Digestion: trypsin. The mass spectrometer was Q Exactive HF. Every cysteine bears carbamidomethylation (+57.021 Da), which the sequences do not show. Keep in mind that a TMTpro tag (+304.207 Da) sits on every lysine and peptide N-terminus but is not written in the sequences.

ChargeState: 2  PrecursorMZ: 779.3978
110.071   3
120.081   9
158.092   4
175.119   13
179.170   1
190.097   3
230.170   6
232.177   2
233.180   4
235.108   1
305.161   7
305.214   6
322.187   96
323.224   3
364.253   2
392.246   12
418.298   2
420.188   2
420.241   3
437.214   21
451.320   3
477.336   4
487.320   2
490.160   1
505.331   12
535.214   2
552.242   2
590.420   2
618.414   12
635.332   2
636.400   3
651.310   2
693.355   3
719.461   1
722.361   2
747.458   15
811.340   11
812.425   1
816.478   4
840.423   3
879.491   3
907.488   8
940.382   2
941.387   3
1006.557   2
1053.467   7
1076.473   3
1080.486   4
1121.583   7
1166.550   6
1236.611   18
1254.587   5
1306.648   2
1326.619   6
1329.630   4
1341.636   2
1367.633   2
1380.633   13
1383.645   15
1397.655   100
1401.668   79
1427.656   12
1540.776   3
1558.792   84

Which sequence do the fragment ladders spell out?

Precursor m/z 779.3978, charge 2+, neutral mass 1556.781 Da.

We read the y series from the C-terminus, starting from water plus a proton (19.018):
y1 175.119: +156.101 = R
y2 322.187: +147.068 = F
y3 437.214: +115.027 = D
y4 552.242: +115.028 = D
y5 651.310: +99.068 = V
y6 811.340: +160.030 = C(+57.02)
y7 940.382: +129.042 = E
y8 1053.467: +113.085 = L/I
y9 1166.550: +113.083 = L/I
Delta (MH+ - last y): 391.24 = S with the terminal +304.21

Starting from a proton (1.007), the b series reads from the N-terminus:
b1 392.246: +391.239 = S with the terminal +304.21
b2 505.331: +113.085 = L/I
b3 618.414: +113.083 = L/I
b4 747.458: +129.044 = E
b5 907.488: +160.030 = C(+57.02)
b6 1006.557: +99.069 = V
b7 1121.583: +115.026 = D
b8 1236.611: +115.028 = D
From the final b ion to the full peptide (MH+, water subtracted): 303.17 = a gap consistent with F + R

SIIECVDDFR, calculated mass 1556.783 Da, is the peptide that was matched. The masses do not tell L from I, so that choice is not read from the ladders.

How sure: 99%
Fragment assignments:
175.12	y1
322.19	y2
437.21	y3
552.24	y4
651.31	y5
811.34	y6
940.38	y7
1053.47	y8
1166.55	y9
392.25	b1
505.33	b2
618.41	b3
747.46	b4
907.49	b5
1006.56	b6
1121.58	b7
1236.61	b8
158.09	y1-NH3
305.16	y2-NH3
420.19	y3-NH3
535.21	y4-NH3
487.32	b2-H2O
364.25	a1
477.34	a2
590.42	a3
719.46	a4
879.49	a5
490.16	int(CVDD)
120.08	immonium F
305.21	whole tag